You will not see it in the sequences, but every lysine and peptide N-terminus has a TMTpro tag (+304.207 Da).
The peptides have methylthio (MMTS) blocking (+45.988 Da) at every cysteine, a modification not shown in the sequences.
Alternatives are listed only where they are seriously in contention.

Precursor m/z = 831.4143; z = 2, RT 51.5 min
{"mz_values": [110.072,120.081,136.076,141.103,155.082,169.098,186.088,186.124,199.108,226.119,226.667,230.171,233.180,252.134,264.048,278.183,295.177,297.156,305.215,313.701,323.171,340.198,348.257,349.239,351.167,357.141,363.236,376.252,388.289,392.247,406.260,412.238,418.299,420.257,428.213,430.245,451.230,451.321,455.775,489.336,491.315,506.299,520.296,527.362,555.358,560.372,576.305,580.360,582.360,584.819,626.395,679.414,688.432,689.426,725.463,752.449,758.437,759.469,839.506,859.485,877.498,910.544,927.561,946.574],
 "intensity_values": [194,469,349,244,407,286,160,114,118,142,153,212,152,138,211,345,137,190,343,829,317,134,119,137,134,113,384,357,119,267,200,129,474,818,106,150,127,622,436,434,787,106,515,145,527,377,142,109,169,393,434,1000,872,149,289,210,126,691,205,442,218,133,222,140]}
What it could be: {"LHAVNAEECNVL": "99%"}
Mods: only the fixed ones
Calculated mass: 1660.8238 Da
Mass error: -5.8 ppm
Protein: Enoyl-CoA delta isomerase 2 (ECI2, O75521)
Position in protein: 360-371
Organism: Homo sapiens
Precursor neutral mass: 1660.814 Da
Cleavage: one end was not made by the enzyme
Stretches of unproven order: C9-L12
Annotation: 418.299 (b1), 555.358 (b2), 626.395 (b3), 725.463 (b4), 839.506 (b5), 910.544 (b6), 455.775 (b6²⁺), 520.296 (b7²⁺), 584.819 (b8²⁺), 576.305 (b8-NH3²⁺), 527.362 (a2), 110.072 (imm. H), 305.215 (whole tag)

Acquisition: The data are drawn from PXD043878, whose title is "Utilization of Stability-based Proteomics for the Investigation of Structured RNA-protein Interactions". Organism(s): Homo sapiens. Proteolysis: trypsin. Mass spectrometer Orbitrap Exploris 480, fragmentation HCD.